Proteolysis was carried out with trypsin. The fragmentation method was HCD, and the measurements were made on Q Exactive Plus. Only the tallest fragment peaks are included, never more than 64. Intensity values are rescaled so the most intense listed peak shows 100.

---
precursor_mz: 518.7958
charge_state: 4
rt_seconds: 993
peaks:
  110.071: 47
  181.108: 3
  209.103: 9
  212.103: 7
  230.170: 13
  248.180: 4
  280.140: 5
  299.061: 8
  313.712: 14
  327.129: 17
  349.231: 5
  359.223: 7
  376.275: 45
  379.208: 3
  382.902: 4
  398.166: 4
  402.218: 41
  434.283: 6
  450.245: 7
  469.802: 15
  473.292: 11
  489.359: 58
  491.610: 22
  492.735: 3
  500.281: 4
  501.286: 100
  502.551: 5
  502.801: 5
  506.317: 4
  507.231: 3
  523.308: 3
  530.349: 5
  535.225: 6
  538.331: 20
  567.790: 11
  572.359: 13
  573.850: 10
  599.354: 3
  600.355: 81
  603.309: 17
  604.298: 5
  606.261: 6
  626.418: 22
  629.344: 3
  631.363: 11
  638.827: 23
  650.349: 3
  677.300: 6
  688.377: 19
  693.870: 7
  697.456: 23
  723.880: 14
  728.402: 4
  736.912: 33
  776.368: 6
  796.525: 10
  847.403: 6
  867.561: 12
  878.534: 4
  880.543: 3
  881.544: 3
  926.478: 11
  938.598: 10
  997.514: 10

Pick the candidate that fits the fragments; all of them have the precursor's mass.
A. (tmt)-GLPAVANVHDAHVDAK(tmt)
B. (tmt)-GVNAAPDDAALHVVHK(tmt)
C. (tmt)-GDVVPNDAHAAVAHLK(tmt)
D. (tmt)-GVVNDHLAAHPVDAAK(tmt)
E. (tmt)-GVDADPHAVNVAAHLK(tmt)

(tmt)-GDVVPNDAHAAVAHLK(tmt), labeled C. Matched b and y ions by option: 1 for A, 2 for B, 27 for C, 1 for D and 11 for E.

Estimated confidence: 99%
Peak labels: 376.275 [y1]; 489.359 [y2]; 626.418 [y3]; 313.712 [y3^2+]; 697.456 [y4]; 349.231 [y4^2+]; 796.525 [y5]; 867.561 [y6]; 434.283 [y6^2+]; 938.598 [y7]; 469.802 [y7^2+]; 538.331 [y8^2+]; 359.223 [y8^3+]; 573.850 [y9^2+]; 382.902 [y9^3+]; 631.363 [y10^2+]; 736.912 [y12^2+]; 491.610 [y12^3+]; 402.218 [b2]; 501.286 [b3]; 600.355 [b4]; 926.478 [b7]; 997.514 [b8]; 567.790 [b9^2+]; 603.309 [b10^2+]; 638.827 [b11^2+]; 723.880 [b13^2+]; 728.402 [y12-NH3^2+]; 473.292 [a3]; 572.359 [a4]; 181.108 [internal-AH-CO]; 209.103 [internal-AH]; 212.103 [internal-PN]; 280.140 [internal-AHA]; 327.129 [internal-PND]; 379.208 [internal-HAAV]; 398.166 [internal-PNDA]; 535.225 [internal-PNDAH]; 606.261 [internal-PNDAHA]; 110.071 [H immonium]; 230.170 [tag ion]